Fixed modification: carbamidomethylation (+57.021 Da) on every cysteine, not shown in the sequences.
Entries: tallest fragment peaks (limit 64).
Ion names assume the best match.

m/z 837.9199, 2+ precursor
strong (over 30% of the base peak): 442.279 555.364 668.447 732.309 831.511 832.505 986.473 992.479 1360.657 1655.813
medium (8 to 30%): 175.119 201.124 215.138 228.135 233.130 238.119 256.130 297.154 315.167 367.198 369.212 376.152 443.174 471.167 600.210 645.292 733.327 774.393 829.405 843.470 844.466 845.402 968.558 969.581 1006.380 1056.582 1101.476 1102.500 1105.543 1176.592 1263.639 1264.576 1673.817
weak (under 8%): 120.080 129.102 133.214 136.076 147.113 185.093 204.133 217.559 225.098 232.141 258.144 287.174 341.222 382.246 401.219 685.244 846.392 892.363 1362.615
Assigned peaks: F immonium 120.080, y1-H2O 129.102, Y immonium 136.076, y1 147.113, y2 204.133, b3 228.135, internal-PSA-H2O 238.119, internal-PSA 256.130, internal-GLS 258.144, a4 287.174, b4-H2O 297.154, b4 315.167, y3 367.198, internal-PSAL 369.212, y5 645.292, y6 732.309, precursor-NH3^2 829.405, y7 845.402, y8 992.479, y9 1105.543, y10 1176.592, y11 1263.639, y12 1360.657
Likeliest peptide: GGLSPSALFISYDYGK
Estimated probability: 0.99
Formula: C78H115N17O24 | Error: -2.9 ppm | Bond coverage: 12 of 15

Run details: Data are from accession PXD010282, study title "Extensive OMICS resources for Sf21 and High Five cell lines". Organisms in this study: Spodoptera frugiperda and Trichoplusia ni. Sample conditions: strain: High Five; material: cells; extract: tryptic peptides, high pH reversed-phase prefractionated; method: MaxQuant Andromeda peak list, HCD FTMS. Digestion of the proteins employed trypsin. Fragments with a clear isotope pattern were recalculated as singly charged ions.